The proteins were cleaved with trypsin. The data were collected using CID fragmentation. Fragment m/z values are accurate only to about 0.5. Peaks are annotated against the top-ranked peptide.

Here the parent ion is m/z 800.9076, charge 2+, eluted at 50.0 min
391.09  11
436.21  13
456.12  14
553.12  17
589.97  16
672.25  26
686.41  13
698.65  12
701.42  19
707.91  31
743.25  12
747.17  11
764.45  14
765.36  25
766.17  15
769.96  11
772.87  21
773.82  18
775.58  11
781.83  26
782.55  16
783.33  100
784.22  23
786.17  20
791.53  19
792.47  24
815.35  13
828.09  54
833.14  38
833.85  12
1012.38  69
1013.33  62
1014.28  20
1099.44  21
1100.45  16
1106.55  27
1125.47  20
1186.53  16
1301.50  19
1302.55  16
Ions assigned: 672.25 y6+; 786.17 y7+; 1012.38 y9+; 1099.44 y10+; 1186.53 y11+; 1301.50 y12+; 707.91 y13++; 815.35 b8+; 1100.45 y10+ isotope; 1302.55 y12+ isotope
Interpretation: VSIDSSPENPIDSIK
Est. probability: 0.99
Elemental formula: C68H113N17O27; Mass error: +0.9 ppm; Explained intensity: 26%; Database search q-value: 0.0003; Order not shown by the fragments: V1-S2, P7-E8, P10-K15